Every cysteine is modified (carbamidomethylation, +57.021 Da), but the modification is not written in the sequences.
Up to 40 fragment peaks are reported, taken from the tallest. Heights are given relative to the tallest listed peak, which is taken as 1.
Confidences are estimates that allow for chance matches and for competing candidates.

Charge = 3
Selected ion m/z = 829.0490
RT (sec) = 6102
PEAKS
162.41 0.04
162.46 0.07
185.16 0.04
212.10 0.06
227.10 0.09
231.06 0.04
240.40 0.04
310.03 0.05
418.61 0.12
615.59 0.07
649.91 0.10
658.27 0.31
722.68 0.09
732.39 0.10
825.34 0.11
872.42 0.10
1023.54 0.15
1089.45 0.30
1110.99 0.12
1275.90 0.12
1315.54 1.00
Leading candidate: ITHSPLTICFPEYTGDNNYDK
Reliability: tentative
Precursor neutral mass: 2484.125 Da
Matched peaks:
- 227.10: internal PE
- 658.27: y11^2+
- 732.39: b7-H2O
- 825.34: y7
- 1023.54: b9
- 1089.45: y9
- 1315.54: y11

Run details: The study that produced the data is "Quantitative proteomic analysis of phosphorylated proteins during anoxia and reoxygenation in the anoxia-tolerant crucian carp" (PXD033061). Sample from Carassius carassius. The digestion used trypsin. What were the spectra measured on? Q Exactive.